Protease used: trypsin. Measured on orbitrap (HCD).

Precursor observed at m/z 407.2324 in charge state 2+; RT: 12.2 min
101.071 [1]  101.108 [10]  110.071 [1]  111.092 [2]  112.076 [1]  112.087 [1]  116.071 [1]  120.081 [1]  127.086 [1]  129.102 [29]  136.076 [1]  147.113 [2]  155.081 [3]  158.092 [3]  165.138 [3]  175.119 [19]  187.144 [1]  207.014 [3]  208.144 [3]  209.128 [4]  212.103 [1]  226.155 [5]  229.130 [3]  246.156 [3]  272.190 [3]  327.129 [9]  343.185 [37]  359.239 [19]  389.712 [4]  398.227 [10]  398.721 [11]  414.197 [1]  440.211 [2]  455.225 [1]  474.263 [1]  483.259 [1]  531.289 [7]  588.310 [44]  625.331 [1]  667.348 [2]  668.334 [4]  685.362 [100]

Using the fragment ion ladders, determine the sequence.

Precursor m/z 407.2324 at 2+ works out to 812.450 Da neutral mass.

Starting from water plus a proton (19.018), the y series reads from the C-terminus:
y1 175.119: +156.101 = R
y2 246.156: +71.037 = A
y3 359.239: +113.083 = L/I
y4 474.263: +115.024 = D
y5 531.289: +57.026 = G
y6 588.310: +57.021 = G
y7 685.362: +97.052 = P
MH+ minus the last y ion: 128.10 = K

Stepping through the b ions from the N-terminus, beginning from a proton (1.007):
b2 226.155: +225.148 = a mass that would fit K + P
b ion 455.225: +229.070 = a mass that would fit D + N
How far from the last b ion to MH+ minus water? 340.22 = a gap of unknown composition

Match: KPGGDLAR, calculated mass 812.450 Da. These steps cannot tell L from I.

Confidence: 0.99
Peak annotations: 685.36 is y7, 588.31 is y6, 343.19 is y7++, 359.24 is y3, 175.12 is y1, 398.72 is prec-NH3++, 398.23 is prec-H2O++, 101.11 is a1, 327.13 is int. PGGD, 531.29 is y5, 226.16 is b2, 209.13 is b2-NH3, 668.33 is y7-NH3, 229.13 is y2-NH3, 155.08 is int. PG, 208.14 is b2-H2O, 246.16 is y2, 158.09 is y1-NH3, 440.21 is int. PGGDL, 667.35 is y7-H2O, 474.26 is y4, 127.09 is int. PG-CO, 212.10 is int. PGG, 455.23 is b5, 112.09 is imm R-NH3